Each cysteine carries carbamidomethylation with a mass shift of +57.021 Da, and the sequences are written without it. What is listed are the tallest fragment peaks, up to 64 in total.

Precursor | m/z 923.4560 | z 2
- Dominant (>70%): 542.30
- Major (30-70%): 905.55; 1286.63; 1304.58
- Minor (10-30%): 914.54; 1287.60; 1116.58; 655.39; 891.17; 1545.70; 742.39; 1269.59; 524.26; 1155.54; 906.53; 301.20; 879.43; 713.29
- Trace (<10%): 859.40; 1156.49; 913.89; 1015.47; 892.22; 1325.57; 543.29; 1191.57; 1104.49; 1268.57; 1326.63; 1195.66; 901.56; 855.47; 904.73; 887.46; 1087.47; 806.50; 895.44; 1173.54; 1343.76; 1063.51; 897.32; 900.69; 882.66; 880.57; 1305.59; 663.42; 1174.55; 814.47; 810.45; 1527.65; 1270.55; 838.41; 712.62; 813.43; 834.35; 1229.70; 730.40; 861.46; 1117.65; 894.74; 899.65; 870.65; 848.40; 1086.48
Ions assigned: 542.30 y6, 1286.63 b12-H2O, 1304.58 b12, 914.54 precursor-H2O++, 1116.58 y11, 655.39 y7, 1545.70 b15, 742.39 y8, 524.26 y6-H2O, 301.20 y3, 713.29 b7-NH3, 1015.47 y10, 543.29 y6 M+1, 1191.57 b11, 1104.49 b10, 855.47 y9, 1087.47 b10-NH3, 1173.54 b11-H2O, 1343.76 y13, 1305.59 b12 M+1, 663.42 y13-H2O++, 814.47 b8-NH3, 1527.65 b15-H2O, 838.41 y9-NH3, 813.43 b8-H2O, 1229.70 y12, 730.40 b7, 1117.65 y11 M+1, 1086.48 b10-H2O
Likeliest peptide: NTSAENLTCLSLPGSPGK
Estimated confidence: very strong, 99%
Chemical formula: C76H128N22O29S
Calculated monoisotopic mass: 1844.8938 Da
Precursor neutral mass: 1844.897 Da

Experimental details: The sample: run type: standard; material: synthetic tryptic peptide pool. Measured on Orbitrap Fusion ETD (CID). Fragment m/z values are accurate only to about 0.5. The peptides are synthetic standards.